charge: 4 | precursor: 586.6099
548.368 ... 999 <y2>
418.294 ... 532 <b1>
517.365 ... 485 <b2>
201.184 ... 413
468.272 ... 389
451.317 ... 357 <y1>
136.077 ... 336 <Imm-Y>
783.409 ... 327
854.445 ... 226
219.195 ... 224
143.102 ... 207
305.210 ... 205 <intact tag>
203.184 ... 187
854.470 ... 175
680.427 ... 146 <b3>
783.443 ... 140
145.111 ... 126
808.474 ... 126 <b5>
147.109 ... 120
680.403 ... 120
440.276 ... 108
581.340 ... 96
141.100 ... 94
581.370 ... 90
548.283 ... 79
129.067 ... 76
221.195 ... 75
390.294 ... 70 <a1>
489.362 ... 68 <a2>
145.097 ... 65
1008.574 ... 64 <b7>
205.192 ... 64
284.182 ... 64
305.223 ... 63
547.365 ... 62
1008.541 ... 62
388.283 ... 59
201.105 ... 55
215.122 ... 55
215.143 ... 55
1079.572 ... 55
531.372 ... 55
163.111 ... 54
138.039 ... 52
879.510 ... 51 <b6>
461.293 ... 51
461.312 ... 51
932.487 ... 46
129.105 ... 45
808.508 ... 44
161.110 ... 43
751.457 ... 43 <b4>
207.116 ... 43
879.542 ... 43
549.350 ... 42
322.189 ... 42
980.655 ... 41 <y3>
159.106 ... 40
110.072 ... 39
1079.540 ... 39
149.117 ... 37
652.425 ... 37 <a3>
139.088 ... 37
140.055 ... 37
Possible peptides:
* [iTRAQ8plex]-LVYAGAELELK[iTRAQ8plex]PK[iTRAQ8plex]	99%
Modified residues: an iTRAQ 8-plex tag on the N-terminus, an iTRAQ 8-plex tag on K11 and an iTRAQ 8-plex tag on K13 | Precursor mass error: -10.1 ppm | Bond coverage: 10 of 12 | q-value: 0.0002 | Protein: La protein (Ahy_B10g104983, A0A444X700) | Taxon: Arachis hypogaea | Observed mass: 2342.410 Da | Residues whose order the peaks leave open: L8-L10

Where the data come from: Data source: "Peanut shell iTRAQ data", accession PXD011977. The origin of the sample is Arachis hypogaea. Sample conditions: run type: fraction series; material: shell; extract: high-pH reversed-phase peptide fraction; itraq channels: mixed treatment conditions. Proteins were proteolysed with trypsin. Source instrument: TripleTOF 5600.